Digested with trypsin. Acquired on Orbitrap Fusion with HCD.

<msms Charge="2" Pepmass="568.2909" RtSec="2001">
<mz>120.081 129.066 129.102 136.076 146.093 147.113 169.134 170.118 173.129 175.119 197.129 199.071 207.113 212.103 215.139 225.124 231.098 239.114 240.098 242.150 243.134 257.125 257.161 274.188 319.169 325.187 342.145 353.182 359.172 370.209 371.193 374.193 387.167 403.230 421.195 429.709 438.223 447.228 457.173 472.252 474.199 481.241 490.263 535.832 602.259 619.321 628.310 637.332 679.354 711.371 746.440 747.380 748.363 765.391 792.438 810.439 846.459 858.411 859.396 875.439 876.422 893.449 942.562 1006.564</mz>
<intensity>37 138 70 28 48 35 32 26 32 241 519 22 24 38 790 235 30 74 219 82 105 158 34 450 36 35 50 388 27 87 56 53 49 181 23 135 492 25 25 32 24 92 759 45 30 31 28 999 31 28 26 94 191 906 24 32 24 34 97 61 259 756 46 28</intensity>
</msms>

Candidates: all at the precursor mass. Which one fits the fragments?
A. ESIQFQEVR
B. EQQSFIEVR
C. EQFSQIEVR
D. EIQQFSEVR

EIQQFSEVR, option D.

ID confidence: 0.99
What each peak is: immonium F (120.081), y1+ (175.119), a2+ (215.139), b2-H2O+ (225.124), internal IQ (242.150), b2+ (243.134), internal QQ (257.125), y2-NH3+ (257.161), y2+ (274.188), y5++ (319.169), b3-H2O+ (353.182), internal IQQ (370.209), b3+ (371.193), y6-H2O++ (374.193), y3+ (403.230), y7-H2O++ (438.223), y7++ (447.228), y4-H2O+ (472.252), b4-H2O+ (481.241), y4+ (490.263), y5-H2O+ (619.321), b5-H2O+ (628.310), y5+ (637.332), y6-H2O+ (747.380), y6-NH3+ (748.363), y6+ (765.391), y7-H2O+ (875.439), y7-NH3+ (876.422), y7+ (893.449)